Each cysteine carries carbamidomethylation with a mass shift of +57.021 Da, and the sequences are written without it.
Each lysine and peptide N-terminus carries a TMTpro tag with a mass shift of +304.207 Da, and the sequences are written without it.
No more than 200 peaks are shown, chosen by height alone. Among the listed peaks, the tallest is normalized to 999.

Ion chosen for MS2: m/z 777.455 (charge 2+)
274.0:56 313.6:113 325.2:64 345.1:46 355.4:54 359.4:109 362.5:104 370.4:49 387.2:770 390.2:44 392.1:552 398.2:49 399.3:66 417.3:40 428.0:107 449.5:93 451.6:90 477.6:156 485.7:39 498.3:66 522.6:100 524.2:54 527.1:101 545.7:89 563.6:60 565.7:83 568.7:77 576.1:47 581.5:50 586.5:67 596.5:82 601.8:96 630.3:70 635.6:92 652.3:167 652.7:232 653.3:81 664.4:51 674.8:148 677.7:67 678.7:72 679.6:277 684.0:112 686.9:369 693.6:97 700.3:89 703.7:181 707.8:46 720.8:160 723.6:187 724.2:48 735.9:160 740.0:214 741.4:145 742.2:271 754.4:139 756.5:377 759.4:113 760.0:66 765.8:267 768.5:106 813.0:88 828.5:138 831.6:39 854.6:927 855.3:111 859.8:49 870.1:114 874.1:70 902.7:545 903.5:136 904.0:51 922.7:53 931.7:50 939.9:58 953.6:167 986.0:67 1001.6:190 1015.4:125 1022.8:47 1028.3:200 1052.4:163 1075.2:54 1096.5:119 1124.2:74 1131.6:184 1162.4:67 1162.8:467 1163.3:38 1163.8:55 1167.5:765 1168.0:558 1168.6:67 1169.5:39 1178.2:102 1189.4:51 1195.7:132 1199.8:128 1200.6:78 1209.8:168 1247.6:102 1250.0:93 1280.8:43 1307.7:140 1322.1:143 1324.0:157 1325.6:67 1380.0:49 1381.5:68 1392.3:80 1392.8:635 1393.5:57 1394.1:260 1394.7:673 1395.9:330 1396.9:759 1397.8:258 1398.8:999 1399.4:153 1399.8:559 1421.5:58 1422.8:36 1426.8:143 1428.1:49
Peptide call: SFLAMVVDIVR [secure]
PTMs: only the fixed ones
Backbone bonds with an ion: 8 of 10
Protein's organism: Mus musculus
Residues the ladder does not order: F2-L3, V7-D8
Fragment assignments: 854.6 [b5] | 387.2 [y3] | 1167.5 [b8] | 902.7 [y8] | 1162.8 [y10] | 652.7 [b3] | 723.6 [b4] | 953.6 [b6] | 768.5 [parent-H2O++] | 370.4 [y3-NH3] | 1380.0 [b10] | 1280.8 [b9] | 831.6 [y7]

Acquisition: Sample from Mus musculus. Half retinas extracted in methanol:acetonitrile:water, protein pellets resolubilized, reduced, alkylated, trypsin digested, C18 cleaned, TMTpro 16-plex labelled with pooled carrier; nanoLC 180 min on Orbitrap Eclipse with FAIMS, SPS MS3 real-time search, positive mode. Experimental condition: material: retina; mixed conditions: nine mouse strains at 4, 12 and 18 months, both sexes, plus pooled carrier channel. Enzyme: trypsin. The instrument in this experiment was Orbitrap Eclipse; ions were fragmented by CID. Expect fragment mass errors of up to 0.5 m/z.